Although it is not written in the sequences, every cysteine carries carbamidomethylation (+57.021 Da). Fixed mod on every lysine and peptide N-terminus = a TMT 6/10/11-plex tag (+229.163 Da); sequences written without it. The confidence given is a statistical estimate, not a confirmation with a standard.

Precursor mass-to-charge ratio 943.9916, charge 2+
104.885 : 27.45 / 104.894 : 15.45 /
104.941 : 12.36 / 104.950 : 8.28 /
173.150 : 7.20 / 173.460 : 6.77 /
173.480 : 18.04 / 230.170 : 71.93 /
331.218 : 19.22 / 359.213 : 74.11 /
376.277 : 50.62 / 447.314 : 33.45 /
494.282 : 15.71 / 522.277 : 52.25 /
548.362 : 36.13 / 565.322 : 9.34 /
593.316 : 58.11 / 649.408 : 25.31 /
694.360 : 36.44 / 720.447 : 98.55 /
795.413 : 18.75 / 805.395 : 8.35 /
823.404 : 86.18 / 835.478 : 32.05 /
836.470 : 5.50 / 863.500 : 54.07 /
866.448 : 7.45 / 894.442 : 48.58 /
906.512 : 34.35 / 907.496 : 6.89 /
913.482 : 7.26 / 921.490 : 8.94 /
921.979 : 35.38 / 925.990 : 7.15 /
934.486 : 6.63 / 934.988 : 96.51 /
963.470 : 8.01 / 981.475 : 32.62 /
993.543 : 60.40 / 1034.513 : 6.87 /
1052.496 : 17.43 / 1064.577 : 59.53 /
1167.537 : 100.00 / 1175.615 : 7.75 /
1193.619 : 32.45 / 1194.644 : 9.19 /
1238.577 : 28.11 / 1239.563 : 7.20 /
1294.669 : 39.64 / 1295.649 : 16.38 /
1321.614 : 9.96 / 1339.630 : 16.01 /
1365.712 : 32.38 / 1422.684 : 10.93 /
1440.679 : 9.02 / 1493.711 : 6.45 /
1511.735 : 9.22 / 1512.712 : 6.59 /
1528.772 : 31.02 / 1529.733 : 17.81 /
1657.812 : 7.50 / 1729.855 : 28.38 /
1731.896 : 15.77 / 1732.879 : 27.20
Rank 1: EYATEASADATTAK 99%
PTMs: only the fixed ones
Chemical formula: C75[13C]8H133N17[15N]2O30
Calculated monoisotopic mass: 1885.9675 Da
Explained intensity: 77%
Bonds covered: 13 of 13
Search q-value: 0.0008
Source protein: IST1-like protein (CHLRE_10g435400v5, A0A2K3DA55)
Residues: 130-143
Taxon: Chlamydomonas reinhardtii
Observed mass: 1885.969 Da
Order not fixed by the main ion series: none
Peak annotations: 230.170 is tag ion, 331.218 is a1, 359.213 is b1, 376.277 is y1, 447.314 is y2, 494.282 is a2, 522.277 is b2, 548.362 is y3, 565.322 is a3, 593.316 is b3, 649.408 is y4, 694.360 is b4, 720.447 is y5, 795.413 is a5, 805.395 is b5-H2O, 823.404 is b5, 835.478 is y6, 866.448 is a6, 894.442 is b6, 906.512 is y7, 934.988 is parent-H2O^2, 963.470 is b7-H2O, 981.475 is b7, 993.543 is y8, 1064.577 is y9, 1167.537 is b9, 1175.615 is y10-H2O, 1193.619 is y10, 1238.577 is b10, 1294.669 is y11, 1321.614 is b11-H2O, 1339.630 is b11, 1365.712 is y12, 1440.679 is b12, 1493.711 is b13-H2O, 1528.772 is y13

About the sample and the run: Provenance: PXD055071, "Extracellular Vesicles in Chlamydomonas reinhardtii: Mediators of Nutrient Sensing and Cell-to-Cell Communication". The sample material stems from Chlamydomonas reinhardtii. The sample: material: extracellular vesicles from culture medium. Proteins were subjected to digestion with trypsin. Fragmentation by HCD; spectra measured on Orbitrap Fusion.